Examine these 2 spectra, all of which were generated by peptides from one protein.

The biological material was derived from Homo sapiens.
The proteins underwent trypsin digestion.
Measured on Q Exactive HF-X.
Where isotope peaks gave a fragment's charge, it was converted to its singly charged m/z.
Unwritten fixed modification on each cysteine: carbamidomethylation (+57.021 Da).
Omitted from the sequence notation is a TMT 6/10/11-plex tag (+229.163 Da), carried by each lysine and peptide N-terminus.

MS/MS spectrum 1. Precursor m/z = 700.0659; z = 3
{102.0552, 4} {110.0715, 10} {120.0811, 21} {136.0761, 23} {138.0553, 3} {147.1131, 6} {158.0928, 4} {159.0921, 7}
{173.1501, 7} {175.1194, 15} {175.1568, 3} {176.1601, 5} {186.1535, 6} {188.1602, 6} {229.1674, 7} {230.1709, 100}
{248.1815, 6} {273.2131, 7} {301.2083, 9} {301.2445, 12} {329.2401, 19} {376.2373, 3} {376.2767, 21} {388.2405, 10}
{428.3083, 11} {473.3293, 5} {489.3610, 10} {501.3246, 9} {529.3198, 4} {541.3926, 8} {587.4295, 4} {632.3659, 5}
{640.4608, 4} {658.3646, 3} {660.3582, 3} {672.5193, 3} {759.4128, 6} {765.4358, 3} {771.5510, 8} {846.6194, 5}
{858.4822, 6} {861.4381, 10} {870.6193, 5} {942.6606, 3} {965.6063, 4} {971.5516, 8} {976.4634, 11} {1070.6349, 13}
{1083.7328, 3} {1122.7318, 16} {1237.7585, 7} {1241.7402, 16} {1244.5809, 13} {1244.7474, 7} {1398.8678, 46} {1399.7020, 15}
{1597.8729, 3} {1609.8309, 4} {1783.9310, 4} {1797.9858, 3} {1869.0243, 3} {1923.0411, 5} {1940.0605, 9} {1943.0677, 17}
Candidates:
1. ASLMNDDFEKIK [0.99]
Peak assignments:
- 376.2767: y1
- 489.3610: y2
- 846.6194: y3
- 1122.7318: y5
- 1237.7585: y6
- 1597.8729: y9
- 1797.9858: y11
- 301.2083: b1
- 388.2405: b2
- 501.3246: b3
- 632.3659: b4
- 861.4381: b6
- 976.4634: b7
- 1609.8309: b10
- 273.2131: a1
- 473.3293: a3
- 102.0552: immonium E
- 120.0811: immonium F
- 230.1709: cleaved tag

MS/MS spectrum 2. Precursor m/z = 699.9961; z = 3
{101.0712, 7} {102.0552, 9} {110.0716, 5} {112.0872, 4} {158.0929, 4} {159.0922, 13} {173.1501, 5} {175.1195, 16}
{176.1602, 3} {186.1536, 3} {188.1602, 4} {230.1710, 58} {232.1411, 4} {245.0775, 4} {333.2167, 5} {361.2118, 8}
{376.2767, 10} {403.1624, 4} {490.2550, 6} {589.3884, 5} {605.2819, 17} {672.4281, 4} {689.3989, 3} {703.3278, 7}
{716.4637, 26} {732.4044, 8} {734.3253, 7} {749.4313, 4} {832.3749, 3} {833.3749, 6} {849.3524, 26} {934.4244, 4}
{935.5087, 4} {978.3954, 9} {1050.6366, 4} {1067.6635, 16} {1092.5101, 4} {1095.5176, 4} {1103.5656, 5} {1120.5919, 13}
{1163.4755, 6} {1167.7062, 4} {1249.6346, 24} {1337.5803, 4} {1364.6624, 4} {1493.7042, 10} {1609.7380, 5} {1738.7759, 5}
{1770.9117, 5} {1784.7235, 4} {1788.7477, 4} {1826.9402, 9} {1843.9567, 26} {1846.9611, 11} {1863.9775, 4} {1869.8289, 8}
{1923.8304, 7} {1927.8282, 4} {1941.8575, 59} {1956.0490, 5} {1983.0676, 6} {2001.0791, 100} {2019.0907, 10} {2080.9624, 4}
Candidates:
1. MEDEDEQGWCKGR [0.99]
Peak assignments:
- 175.1195: y1
- 232.1411: y2
- 749.4313: y4
- 935.5087: y5
- 1120.5919: y7
- 1249.6346: y8
- 1364.6624: y9
- 1493.7042: y10
- 361.2118: b1
- 490.2550: b2
- 605.2819: b3
- 734.3253: b4
- 849.3524: b5
- 978.3954: b6
- 1163.4755: b8
- 158.0929: y1-NH3
- 732.4044: y4-NH3
- 1103.5656: y7-NH3
- 333.2167: a1
- 101.0712: immonium Q
- 102.0552: immonium E
- 112.0872: immonium R-NH3
- 159.0922: immonium W
- 230.1710: cleaved tag

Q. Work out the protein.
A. Protein kinase C and casein kinase substrate in neurons protein 2 (PACSIN2, Q9UNF0).

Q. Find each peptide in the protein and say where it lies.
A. ASLMNDDFEKIK (102-113), MEDEDEQGWCKGR (456-468).

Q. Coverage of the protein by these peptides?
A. 5% coverage, from 25 of 486 residues.